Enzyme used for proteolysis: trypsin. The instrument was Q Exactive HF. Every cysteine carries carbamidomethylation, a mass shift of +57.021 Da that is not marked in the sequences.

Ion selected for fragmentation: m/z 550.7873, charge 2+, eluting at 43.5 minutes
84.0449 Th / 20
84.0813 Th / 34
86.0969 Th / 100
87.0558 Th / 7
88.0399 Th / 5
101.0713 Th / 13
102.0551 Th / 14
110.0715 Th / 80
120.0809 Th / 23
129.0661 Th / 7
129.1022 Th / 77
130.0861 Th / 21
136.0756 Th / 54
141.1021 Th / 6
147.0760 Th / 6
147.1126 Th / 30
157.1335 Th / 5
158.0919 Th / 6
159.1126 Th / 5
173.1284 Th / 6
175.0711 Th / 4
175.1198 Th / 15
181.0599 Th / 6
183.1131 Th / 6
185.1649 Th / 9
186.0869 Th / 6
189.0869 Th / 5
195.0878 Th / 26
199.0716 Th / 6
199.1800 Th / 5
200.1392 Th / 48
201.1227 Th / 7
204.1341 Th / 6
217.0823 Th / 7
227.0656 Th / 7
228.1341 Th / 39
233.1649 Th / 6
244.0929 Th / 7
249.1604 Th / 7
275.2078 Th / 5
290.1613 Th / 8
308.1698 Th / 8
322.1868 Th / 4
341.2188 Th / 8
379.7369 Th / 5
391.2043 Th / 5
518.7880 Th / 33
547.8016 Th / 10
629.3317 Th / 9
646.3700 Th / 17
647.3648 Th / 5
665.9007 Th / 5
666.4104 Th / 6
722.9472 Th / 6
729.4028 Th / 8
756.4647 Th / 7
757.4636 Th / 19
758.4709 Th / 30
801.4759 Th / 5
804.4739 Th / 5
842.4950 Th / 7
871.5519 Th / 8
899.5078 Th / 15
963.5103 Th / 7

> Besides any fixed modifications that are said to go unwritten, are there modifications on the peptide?
Yes. Mods: oxidation on M4.

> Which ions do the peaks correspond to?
{"175.1198": "y1", "646.3700": "y5", "963.5103": "y8", "195.0878": "b2", "308.1698": "b3", "158.0919": "y1-NH3", "729.4028": "y6-CH4SO", "842.4950": "y7-CH4SO", "899.5078": "y8-CH4SO", "290.1613": "b3-H2O", "518.7880": "p-CH4SO++", "86.0969": "imm. L/I", "87.0558": "imm. N", "110.0715": "imm. H", "120.0809": "imm. F"}

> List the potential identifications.
HGLM[+15.9949]PFNLR
Reliability: 0.99

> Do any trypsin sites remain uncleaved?
None present.

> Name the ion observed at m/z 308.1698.
Ion: b3. m/z: 308.1698. Corresponds to the first 3 residues (HGL), charge 1+.